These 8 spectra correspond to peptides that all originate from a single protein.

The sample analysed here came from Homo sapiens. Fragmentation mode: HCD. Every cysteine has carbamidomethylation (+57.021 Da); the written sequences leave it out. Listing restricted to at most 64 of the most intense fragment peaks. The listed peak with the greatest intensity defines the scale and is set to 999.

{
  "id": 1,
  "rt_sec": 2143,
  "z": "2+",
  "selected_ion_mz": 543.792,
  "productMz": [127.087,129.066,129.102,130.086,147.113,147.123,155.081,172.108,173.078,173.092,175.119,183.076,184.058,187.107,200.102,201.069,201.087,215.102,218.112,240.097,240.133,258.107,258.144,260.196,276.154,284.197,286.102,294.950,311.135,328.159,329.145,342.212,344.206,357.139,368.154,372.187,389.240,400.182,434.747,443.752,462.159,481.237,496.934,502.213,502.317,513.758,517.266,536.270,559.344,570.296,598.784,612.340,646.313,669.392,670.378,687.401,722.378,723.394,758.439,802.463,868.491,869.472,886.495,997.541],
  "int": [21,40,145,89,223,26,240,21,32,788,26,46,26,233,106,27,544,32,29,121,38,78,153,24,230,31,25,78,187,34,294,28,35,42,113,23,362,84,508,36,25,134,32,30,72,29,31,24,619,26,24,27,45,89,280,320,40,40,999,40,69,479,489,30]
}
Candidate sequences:
1) AEQAQGLLEK 99%
Annotation: 147.113: y1, 276.154: y2, 389.240: y3, 502.317: y4, 559.344: y5, 687.401: y6, 344.206: y6++, 758.439: y7, 886.495: y8, 443.752: y8++, 201.087: b2, 329.145: b3, 400.182: b4, 129.102: y1-H2O, 130.086: y1-NH3, 258.144: y2-H2O, 669.392: y6-H2O, 670.378: y6-NH3, 868.491: y8-H2O, 869.472: y8-NH3, 434.747: y8-H2O++, 183.076: b2-H2O, 311.135: b3-H2O, 173.092: a2, 372.187: a4, 172.108: int(QA-CO), 200.102: int(QA), 240.097: int(EQ-H2O), 258.107: int(EQ), 284.197: int(GLL), 328.159: int(QAQ)

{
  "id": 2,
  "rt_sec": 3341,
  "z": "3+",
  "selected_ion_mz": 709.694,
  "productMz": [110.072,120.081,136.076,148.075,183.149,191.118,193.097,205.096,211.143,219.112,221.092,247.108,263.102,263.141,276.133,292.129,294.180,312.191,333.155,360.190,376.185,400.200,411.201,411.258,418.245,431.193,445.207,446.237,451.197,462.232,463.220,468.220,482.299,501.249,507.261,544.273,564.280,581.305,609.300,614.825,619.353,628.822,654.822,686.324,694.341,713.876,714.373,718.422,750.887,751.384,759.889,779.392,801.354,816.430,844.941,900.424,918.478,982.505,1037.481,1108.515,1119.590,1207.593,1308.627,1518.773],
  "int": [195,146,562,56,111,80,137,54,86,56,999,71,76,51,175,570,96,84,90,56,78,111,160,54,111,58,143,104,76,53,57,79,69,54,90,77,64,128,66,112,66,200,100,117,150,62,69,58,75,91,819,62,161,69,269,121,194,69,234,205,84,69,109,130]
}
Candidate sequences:
1) YGAFGLPITVAHVDGQTHML 99%
Annotation: 263.141: y2, 400.200: y3, 501.249: y4, 686.324: y6, 801.354: y7, 900.424: y8, 1037.481: y9, 1108.515: y10, 1207.593: y11, 1308.627: y12, 654.822: y12++, 1518.773: y14, 759.889: y14++, 816.430: y15++, 844.941: y16++, 918.478: y17++, 982.505: y19++, 221.092: b2, 292.129: b3, 609.300: b6, 750.887: y14-H2O++, 751.384: y14-NH3++, 193.097: a2, 581.305: a6, 183.149: int(LP-CO), 191.118: int(AF-CO), 205.096: int(FG), 211.143: int(LP), 219.112: int(AF), 276.133: int(GAF), 294.180: int(PIT-H2O), 312.191: int(PIT), 333.155: int(GAFG), 411.258: int(PITV), 482.299: int(PITVA), 619.353: int(PITVAH), 110.072: H immonium, 120.081: F immonium, 136.076: Y immonium

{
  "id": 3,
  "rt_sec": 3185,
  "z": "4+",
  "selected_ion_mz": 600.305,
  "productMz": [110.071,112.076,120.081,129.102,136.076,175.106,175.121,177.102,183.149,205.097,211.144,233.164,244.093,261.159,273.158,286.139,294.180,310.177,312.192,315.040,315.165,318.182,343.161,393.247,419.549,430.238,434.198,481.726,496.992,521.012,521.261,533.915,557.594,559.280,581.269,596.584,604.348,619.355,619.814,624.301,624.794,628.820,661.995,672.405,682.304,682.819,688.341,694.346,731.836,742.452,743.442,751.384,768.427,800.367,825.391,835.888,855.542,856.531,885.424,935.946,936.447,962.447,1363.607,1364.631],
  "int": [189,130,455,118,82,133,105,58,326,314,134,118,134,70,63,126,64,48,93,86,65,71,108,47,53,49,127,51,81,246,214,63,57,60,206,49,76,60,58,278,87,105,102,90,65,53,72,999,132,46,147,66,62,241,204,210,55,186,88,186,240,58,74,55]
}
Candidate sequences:
1) FGLPITVAHVDGQTHMLFGSDR 99%
Annotation: 175.121: y1, 434.198: y4, 581.269: y5, 694.346: y6, 825.391: y7, 962.447: y8, 481.726: y8++, 624.794: y11++, 1363.607: y12, 682.304: y12++, 731.836: y13++, 800.367: y14++, 533.915: y14+++, 835.888: y15++, 557.594: y15+++, 885.424: y16++, 935.946: y17++, 624.301: y17+++, 661.995: y18+++, 521.012: y19++++, 205.097: b2, 318.182: b3, 177.102: a2, 183.149: int(LP-CO), 211.144: int(LP), 233.164: int(LF-CO), 261.159: int(LF), 294.180: int(PIT-H2O), 312.192: int(PIT), 619.355: int(PITVAH), 110.071: H immonium, 120.081: F immonium, 521.261: y19++++ 13C, 936.447: y17++ 13C

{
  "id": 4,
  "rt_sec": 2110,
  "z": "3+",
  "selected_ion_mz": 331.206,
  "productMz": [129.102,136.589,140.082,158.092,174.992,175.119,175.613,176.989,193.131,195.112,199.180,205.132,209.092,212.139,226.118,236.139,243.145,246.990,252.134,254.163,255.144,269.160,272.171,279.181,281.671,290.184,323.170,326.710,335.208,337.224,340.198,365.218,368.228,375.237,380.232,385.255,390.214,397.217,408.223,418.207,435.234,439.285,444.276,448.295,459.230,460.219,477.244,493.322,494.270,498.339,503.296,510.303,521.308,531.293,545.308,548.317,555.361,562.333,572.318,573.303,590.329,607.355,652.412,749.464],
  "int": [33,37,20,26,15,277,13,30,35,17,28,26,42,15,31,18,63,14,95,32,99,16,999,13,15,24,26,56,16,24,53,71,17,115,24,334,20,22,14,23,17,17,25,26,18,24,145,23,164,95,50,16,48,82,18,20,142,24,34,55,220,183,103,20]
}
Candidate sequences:
1) NKPPGLLPR 99%
Annotation: 175.119: y1, 272.171: y2, 136.589: y2++, 385.255: y3, 193.131: y3++, 498.339: y4, 555.361: y5, 652.412: y6, 326.710: y6++, 749.464: y7, 375.237: y7++, 439.285: y8++, 243.145: b2, 340.198: b3, 494.270: b5, 607.355: b6, 158.092: y1-NH3, 254.163: y2-H2O, 255.144: y2-NH3, 368.228: y3-NH3, 226.118: b2-NH3, 323.170: b3-NH3, 477.244: b5-NH3, 590.329: b6-NH3, 195.112: int(PP), 252.134: int(PPG), 365.218: int(PPGL)

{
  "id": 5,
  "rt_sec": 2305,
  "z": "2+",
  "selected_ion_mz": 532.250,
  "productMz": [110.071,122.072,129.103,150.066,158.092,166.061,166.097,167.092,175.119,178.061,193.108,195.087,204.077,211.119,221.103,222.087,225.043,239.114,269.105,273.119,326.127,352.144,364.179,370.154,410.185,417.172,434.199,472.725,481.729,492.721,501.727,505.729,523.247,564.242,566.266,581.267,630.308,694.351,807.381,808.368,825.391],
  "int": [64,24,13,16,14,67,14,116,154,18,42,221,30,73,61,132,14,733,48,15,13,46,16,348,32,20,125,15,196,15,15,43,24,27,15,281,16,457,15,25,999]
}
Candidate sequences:
1) THMLFGSDR 90%
Annotation: 175.119: y1, 434.199: y4, 581.267: y5, 694.351: y6, 825.391: y7, 481.729: y8++, 239.114: b2, 370.154: b3, 630.308: b5, 158.092: y1-NH3, 273.119: y2-NH3, 417.172: y4-NH3, 564.242: y5-NH3, 807.381: y7-H2O, 808.368: y7-NH3, 472.725: y8-H2O++, 221.103: b2-H2O, 352.144: b3-H2O, 211.119: a2, 523.247: p-H2O++, 269.105: int(HM), 110.071: H immonium

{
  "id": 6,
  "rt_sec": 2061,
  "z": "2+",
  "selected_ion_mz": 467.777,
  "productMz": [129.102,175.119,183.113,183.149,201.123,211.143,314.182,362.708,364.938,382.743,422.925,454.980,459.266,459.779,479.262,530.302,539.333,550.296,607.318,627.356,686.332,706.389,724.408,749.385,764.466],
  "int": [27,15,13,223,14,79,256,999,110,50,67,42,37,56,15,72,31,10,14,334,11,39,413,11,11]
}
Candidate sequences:
1) PIPPAVNAR 99%
Annotation: 175.119: y1, 459.266: y4, 530.302: y5, 627.356: y6, 314.182: y6++, 724.408: y7, 362.708: y7++, 211.143: b2, 183.149: a2, 479.262: int(PPAVN), 550.296: int(PPAVNA)

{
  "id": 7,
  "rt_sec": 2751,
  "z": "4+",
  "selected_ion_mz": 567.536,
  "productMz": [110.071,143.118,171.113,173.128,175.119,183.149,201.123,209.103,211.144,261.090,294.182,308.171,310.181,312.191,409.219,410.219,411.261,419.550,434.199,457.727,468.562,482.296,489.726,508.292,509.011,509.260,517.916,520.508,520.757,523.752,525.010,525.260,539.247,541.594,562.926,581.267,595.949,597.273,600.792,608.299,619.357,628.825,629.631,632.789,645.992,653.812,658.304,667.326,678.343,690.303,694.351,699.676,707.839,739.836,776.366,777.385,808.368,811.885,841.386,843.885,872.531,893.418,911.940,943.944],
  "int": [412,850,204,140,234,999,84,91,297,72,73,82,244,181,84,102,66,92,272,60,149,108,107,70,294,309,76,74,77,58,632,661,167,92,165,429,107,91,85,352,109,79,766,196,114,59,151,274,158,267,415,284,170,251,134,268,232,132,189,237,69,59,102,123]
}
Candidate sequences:
1) GLPITVAHVDGQTHM[Oxidation]LFGSDR 99%
Annotation: 175.119: y1, 434.199: y4, 581.267: y5, 694.351: y6, 841.386: y7, 489.726: y8++, 632.789: y11++, 690.303: y12++, 739.836: y13++, 808.368: y14++, 539.247: y14+++, 843.885: y15++, 562.926: y15+++, 893.418: y16++, 595.949: y16+++, 943.944: y17++, 629.631: y17+++, 667.326: y18+++, 699.676: y19+++, 525.010: y19++++, 171.113: b2, 482.296: b5, 525.260: b15+++, 777.385: y7-CH4SO, 457.727: y8-CH4SO++, 600.792: y11-CH4SO++, 658.304: y12-CH4SO++, 707.839: y13-CH4SO++, 776.366: y14-CH4SO++, 811.885: y15-CH4SO++, 911.940: y17-CH4SO++, 143.118: a2, 173.128: int(TV-CO), 183.149: int(LP-CO), 201.123: int(TV), 209.103: int(AH), 211.144: int(LP), 294.182: int(PIT-H2O), 308.171: int(VAH), 312.191: int(PIT), 409.219: int(TVAH), 411.261: int(PITV), 619.357: int(PITVAH), 110.071: H immonium

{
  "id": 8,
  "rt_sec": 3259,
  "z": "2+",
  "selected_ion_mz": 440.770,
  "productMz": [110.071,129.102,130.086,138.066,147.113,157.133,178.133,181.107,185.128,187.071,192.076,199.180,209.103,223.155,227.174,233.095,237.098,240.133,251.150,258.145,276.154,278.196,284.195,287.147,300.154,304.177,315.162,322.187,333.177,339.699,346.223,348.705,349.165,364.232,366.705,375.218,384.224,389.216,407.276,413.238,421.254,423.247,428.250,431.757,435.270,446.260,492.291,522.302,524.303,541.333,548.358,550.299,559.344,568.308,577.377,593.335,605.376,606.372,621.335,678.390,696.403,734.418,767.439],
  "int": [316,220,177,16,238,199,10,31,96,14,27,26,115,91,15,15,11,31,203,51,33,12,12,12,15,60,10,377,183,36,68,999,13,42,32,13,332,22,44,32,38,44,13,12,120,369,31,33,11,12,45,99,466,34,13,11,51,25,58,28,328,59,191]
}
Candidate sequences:
1) LAHLLGEK 90%
Annotation: 147.113: y1, 276.154: y2, 333.177: y3, 446.260: y4, 559.344: y5, 696.403: y6, 348.705: y6++, 767.439: y7, 384.224: y7++, 185.128: b2, 322.187: b3, 435.270: b4, 548.358: b5, 605.376: b6, 734.418: b7, 129.102: y1-H2O, 130.086: y1-NH3, 258.145: y2-H2O, 315.162: y3-H2O, 428.250: y4-H2O, 541.333: y5-H2O, 678.390: y6-H2O, 339.699: y6-H2O++, 375.218: y7-H2O++, 304.177: b3-H2O, 157.133: a2, 407.276: a4, 431.757: p-H2O++, 181.107: int(AH-CO), 187.071: int(GE), 199.180: int(LL-CO), 209.103: int(AH), 223.155: int(HL-CO), 227.174: int(LL), 251.150: int(HL), 284.195: int(LLG), 300.154: int(LGE), 364.232: int(HLL), 413.238: int(LLGE), 421.254: int(HLLG), 110.071: H immonium

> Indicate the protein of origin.
Glutathione S-transferase kappa 1 (GSTK1, Q9Y2Q3).

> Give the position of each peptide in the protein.
NKPPGLLPR (53-61), AEQAQGLLEK (149-158), YGAFGLPITVAHVDGQTHML (178-197), FGLPITVAHVDGQTHMLFGSDR (181-202), GLPITVAHVDGQTHMLFGSDR (182-202), THMLFGSDR (194-202), LAHLLGEK (206-213), PIPPAVNAR (217-225).

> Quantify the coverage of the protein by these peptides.
27% of the protein: 61 of 226 residues.